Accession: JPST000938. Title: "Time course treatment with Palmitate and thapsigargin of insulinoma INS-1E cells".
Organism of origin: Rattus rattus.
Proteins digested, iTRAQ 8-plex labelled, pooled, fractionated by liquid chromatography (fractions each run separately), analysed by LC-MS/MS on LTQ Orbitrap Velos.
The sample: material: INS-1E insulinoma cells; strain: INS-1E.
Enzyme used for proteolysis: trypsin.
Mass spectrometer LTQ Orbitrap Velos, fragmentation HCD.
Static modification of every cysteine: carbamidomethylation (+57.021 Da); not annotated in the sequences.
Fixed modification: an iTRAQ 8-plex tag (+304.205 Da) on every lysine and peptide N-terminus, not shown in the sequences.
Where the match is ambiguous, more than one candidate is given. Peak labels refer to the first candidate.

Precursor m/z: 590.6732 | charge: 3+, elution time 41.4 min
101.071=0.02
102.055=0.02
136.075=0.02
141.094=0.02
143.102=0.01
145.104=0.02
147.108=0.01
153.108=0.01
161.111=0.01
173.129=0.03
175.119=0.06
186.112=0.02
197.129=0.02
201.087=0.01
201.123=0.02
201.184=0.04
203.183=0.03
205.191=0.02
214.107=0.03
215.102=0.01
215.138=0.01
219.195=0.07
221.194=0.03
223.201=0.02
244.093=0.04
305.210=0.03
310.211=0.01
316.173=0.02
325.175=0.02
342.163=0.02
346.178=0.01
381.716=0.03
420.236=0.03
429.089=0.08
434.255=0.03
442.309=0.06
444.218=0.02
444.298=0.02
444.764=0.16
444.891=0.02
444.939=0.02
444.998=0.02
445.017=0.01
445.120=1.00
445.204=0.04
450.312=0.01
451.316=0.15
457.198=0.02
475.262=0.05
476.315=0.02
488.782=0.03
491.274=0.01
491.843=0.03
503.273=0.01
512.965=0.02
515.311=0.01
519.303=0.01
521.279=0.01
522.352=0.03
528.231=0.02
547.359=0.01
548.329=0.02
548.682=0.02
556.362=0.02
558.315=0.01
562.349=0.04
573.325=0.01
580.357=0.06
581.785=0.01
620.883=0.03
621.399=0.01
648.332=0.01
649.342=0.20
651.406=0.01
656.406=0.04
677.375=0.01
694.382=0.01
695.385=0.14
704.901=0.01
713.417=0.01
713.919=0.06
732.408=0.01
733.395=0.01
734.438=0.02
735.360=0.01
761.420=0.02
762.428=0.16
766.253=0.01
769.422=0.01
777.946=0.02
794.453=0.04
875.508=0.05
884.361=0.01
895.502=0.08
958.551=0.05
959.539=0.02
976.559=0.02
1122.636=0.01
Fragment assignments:
451.316: y1
580.357: y2
695.385: y3
794.453: y4
895.502: y5
420.236: b1
521.279: b2
649.342: b3
762.428: b4
875.508: b5
976.559: b6
562.349: y2-H2O
677.375: y3-H2O
503.273: b2-H2O
958.551: b6-H2O
959.539: b6-NH3
734.438: a4
101.071: Imm-Q
102.055: Imm-E
305.210: cleaved tag
Shortlist:
* DTQLITVDEK, probability 0.99
Calculated monoisotopic mass: 1769.0032 Da | Mass error: -3.1 ppm | Bond coverage: 9 of 9 | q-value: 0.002 | Neutral mass: 1768.998 Da